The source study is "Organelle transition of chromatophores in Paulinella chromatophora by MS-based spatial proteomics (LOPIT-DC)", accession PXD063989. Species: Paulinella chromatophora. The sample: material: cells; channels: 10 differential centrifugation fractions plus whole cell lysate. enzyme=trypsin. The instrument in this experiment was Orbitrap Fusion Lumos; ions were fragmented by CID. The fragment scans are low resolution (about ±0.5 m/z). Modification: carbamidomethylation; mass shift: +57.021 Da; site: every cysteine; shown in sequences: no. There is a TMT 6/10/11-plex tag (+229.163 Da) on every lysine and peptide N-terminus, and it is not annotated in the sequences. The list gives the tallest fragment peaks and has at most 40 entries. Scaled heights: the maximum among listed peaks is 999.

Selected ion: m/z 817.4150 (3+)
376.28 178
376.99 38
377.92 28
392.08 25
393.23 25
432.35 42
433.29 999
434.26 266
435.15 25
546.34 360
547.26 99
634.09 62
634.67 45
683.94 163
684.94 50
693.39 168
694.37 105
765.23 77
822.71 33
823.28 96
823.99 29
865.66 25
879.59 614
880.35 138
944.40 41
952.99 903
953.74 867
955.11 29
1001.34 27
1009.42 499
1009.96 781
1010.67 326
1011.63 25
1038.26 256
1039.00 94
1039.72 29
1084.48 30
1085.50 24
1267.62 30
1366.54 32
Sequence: YWDESDNQVYDLFLGK
Chance of being right: 99%
Lower-ranked matches: -
Modifications: only the fixed ones; Elemental formula: C108[13C]8H166N22[15N]2O34; Bonds covered: 8 of 15; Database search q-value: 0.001; Neutral mass: 2449.223 Da
What each peak is:
376.28 178 y1
376.99 38 none
377.92 28 none
392.08 25 none
393.23 25 b1
432.35 42 none
433.29 999 y2
434.26 266 y2 iso1
435.15 25 none
546.34 360 y3
547.26 99 y3 iso1
634.09 62 none
634.67 45 none
683.94 163 b9^2
684.94 50 none
693.39 168 y4
694.37 105 none
765.23 77 b10^2
822.71 33 none
823.28 96 b4 or b11^2
823.99 29 none
865.66 25 none
879.59 614 b12^2
880.35 138 none
944.40 41 none
952.99 903 b13^2
953.74 867 none
955.11 29 none
1001.34 27 none
1009.42 499 none
1009.96 781 b14^2
1010.67 326 none
1011.63 25 none
1038.26 256 b15^2
1039.00 94 none
1039.72 29 none
1084.48 30 y7
1085.50 24 y7 iso1
1267.62 30 b8
1366.54 32 b9